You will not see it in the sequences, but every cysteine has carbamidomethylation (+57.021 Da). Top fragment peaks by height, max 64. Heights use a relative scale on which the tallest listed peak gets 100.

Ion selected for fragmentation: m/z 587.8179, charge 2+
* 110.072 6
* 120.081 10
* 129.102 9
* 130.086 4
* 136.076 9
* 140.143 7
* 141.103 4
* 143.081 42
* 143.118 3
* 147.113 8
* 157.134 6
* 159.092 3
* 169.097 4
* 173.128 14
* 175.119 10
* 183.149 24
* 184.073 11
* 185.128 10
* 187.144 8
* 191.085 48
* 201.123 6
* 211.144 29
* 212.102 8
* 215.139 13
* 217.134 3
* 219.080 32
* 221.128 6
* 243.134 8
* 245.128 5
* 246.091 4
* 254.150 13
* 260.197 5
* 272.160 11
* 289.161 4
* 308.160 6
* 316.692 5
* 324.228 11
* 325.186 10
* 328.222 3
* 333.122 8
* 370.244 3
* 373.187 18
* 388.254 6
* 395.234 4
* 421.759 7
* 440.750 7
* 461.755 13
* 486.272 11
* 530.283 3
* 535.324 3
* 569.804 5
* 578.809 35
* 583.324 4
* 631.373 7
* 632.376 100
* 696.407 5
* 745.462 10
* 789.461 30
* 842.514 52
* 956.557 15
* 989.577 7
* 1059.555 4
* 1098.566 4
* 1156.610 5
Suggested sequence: SMNPLPFQLK (99%)
Modified residues: none; Intensity explained: 61%; Protein: Predicted 3'-5' exonuclease (A0A0F7ST55); Protein positions: 174-183; Observed mass: 1173.621 Da; Order not shown by the fragments: S1-M2
Peak labels: y1 147.113; y2 260.197; y3 388.254; y4 535.324; y5 632.376; y5(2+) 316.692; y6 745.462; y7 842.514; y7(2+) 421.759; y8 956.557; b2 219.080; b3 333.122; y1-18 129.102; y1-17 130.086; y3-18 370.244; a2 191.085; precursor-18(2+) 578.809; int(PL-28) 183.149; int(PL) 211.144; int(NP) 212.102; int(PF-28) 217.134; int(PF) 245.128; int(MN) 246.091; int(NPL) 325.186; int(PFQ) 373.187; int(LPFQ) 486.272; int(PLPFQ) 583.324; int(PLPFQL) 696.407; immonium F 120.081

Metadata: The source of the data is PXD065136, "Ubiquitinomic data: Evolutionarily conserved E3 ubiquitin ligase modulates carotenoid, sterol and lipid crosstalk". Material from Phaffia rhodozyma was analysed. The study asks how the E3 ubiquitin ligase PTR1 regulates carotenoid, sterol and lipid metabolism in the astaxanthin-producing yeast Xanthophyllomyces dendrorhous. Ubiquitinated peptides from wild-type strain CBS 6938 cells were compared with those from a PTR1-disrupted mutant. Conditions of this sample: strain: CBS 6938; material: cells; time: 12 h culture; extract: K-ε-GG ubiquitin remnant peptide enrichment. Proteolysis was carried out with trypsin. The instrument was Q Exactive HF-X, and the fragmentation method was HCD.